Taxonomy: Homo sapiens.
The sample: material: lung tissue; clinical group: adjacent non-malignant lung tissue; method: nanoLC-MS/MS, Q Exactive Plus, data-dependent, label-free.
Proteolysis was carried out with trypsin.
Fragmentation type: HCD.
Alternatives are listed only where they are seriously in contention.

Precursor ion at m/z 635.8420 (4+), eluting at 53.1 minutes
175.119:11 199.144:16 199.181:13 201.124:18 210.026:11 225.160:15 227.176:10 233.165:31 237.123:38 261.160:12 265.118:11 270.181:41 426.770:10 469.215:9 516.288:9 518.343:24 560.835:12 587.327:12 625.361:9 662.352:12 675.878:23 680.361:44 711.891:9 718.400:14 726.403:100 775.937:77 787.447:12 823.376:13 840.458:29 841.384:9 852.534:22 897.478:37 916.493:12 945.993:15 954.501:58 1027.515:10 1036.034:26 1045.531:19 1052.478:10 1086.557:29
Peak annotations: y(4) = 518.343; y(9)(2+) = 560.835; y(10)(2+) = 625.361; y(11)(2+) = 675.878; y(12)(2+) = 726.403; y(13)(2+) = 775.937; y(14)(2+) = 840.458; y(15)(2+) = 897.478; y(17)(2+) = 1036.034; y(18)(2+) = 1086.557; b(3) = 270.181; b(17)(2+) = 954.501; y(17)-NH3(2+) = 1027.515; b(17)-NH3(2+) = 945.993; int. VV = 199.144; int. VT = 201.124; int. TY-CO = 237.123; int. TY = 265.118
Assignment: VAVVTYNNEVTTEIRFADSKRK
Estimated probability: 0.98
Modified residues: none
Molecular formula: C111H182N32O36
Precursor error: -0.2 ppm
Matched intensity: 64%
Protein: Collagen alpha-3(VI) chain (COL6A3, P12111)
Stretches of unproven order: V1-V3, Y6-N7, I14-A17, S19-K22